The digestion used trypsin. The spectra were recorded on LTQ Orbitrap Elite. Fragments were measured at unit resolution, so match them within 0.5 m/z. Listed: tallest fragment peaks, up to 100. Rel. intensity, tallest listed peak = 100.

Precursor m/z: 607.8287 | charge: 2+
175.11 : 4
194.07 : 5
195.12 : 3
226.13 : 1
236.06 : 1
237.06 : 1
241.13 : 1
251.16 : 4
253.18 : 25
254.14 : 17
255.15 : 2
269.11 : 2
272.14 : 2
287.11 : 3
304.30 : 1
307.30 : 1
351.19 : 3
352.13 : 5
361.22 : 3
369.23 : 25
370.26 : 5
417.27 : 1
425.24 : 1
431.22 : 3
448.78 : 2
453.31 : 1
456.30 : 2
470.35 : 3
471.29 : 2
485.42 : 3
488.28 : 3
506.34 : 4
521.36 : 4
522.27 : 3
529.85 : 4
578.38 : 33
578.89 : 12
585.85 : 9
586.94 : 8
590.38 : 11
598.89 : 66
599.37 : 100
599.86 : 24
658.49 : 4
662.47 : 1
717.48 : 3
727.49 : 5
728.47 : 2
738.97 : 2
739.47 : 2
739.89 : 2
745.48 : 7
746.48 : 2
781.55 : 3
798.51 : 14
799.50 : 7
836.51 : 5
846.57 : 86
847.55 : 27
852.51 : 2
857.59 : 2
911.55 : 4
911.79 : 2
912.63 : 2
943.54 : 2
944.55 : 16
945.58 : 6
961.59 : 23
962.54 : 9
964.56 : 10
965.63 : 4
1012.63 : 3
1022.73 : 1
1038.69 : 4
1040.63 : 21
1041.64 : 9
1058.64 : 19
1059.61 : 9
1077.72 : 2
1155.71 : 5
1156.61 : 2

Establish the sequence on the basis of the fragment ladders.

The 2+ precursor at m/z 607.8287 corresponds to a neutral mass of 1213.643 Da.

Stepping through the y ions from the C-terminus, beginning from water plus a proton (19.018):
y1 175.11: +156.09 = R
y ion 488.28: +313.17 = a stretch of undetermined residues
y ion 658.49: +170.21 = possibly A + V, or G + L/I
y ion 745.48: +86.99 = S
y ion 846.57: +101.09 = T
y ion 961.59: +115.02 = D
y ion 1058.64: +97.05 = P
Difference between MH+ and the last y ion: 156.01 = R

b series read N-terminus first; origin at a proton (1.007):
b ion 369.23: +368.22 = a stretch of undetermined residues
b ion 798.51: +429.28 = a stretch of undetermined residues
b ion 911.55: +113.04 = L/I
b ion 1040.63: +129.08 = E
Mass difference, last b ion to MH+ minus H2O: 156.01 = R

Joining the ladders at b 798.51 and y 488.28: 71.13 = A

The steps fix RPDTS<170.21>ALER, where a mass stands for residues that they leave open. L = Leu or Ile.

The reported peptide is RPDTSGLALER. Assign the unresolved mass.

- GL: calculated 170.106, observed 170.21
Whole peptide: calculated 1213.641 Da, measured 1213.643.

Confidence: 99%
Peak identities: 175.11 is y_1; 351.19 is b_3-H2O; 369.23 is b_3; 370.26 is b_3 isotope; 453.31 is b_4-NH3; 488.28 is y_4; 529.85 is y_10 2+; 598.89 is parent-H2O 2+; 658.49 is y_6; 745.48 is y_7; 746.48 is y_7 isotope; 781.55 is b_8-NH3; 798.51 is b_8; 799.50 is b_8 isotope; 846.57 is y_8; 847.55 is y_8 isotope; 911.55 is b_9; 943.54 is y_9-H2O; 944.55 is y_9-NH3; 945.58 is y_9-NH3 isotope; 961.59 is y_9; 962.54 is y_9 isotope; 1012.63 is a_10; 1040.63 is b_10; 1058.64 is y_10; 1059.61 is y_10 isotope